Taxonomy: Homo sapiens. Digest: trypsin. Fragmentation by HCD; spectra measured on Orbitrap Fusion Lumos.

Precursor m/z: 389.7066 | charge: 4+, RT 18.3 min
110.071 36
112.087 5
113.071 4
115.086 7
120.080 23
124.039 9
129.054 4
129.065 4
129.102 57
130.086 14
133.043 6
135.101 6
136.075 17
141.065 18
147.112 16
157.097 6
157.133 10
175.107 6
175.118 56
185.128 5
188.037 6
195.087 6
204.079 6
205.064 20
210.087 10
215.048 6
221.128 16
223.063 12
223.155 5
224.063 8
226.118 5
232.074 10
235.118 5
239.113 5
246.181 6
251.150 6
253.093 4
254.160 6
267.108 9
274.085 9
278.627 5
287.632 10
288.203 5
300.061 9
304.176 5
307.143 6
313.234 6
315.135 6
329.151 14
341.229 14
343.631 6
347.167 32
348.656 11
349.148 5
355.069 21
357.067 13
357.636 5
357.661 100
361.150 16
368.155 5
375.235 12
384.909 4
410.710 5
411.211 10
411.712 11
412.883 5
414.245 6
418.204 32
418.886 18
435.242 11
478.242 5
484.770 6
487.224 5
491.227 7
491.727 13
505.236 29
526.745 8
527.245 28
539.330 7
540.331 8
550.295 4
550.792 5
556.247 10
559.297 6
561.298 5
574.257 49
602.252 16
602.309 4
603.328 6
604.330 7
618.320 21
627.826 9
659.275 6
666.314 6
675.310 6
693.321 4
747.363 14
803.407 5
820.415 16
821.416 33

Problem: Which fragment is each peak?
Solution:
| m/z | ion |
|---|---|
| 110.071 | imm H |
| 112.087 | imm R-17 |
| 175.118 | y1 |
| 288.203 | y2 |
| 375.235 | y3 |
| 418.886 | y11^3 |
| 550.295 | y10-18^2 |
| 550.792 | y10-18^2 13C |
| 559.297 | y10^2 |
| 561.298 | y5 |
| 618.320 | y6 |
| 627.826 | y11^2 |
| 747.363 | y7 |

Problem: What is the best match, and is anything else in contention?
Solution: {"VTTHELKEGGESIR": 0.99}

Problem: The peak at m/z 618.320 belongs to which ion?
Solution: The peak at m/z 618.320 belongs to y6, i.e. the last 6 residues (GGESIR), charge 1+.

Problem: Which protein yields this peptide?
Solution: NEDD4-like E3 ubiquitin-protein ligase WWP2 (WWP2, O00308), residues 682 to 695.

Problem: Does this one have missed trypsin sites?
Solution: Yes; the enzyme missed 1, after K7.

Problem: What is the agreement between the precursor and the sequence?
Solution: The theoretical m/z is 389.7073, which gives an error of -1.9 ppm.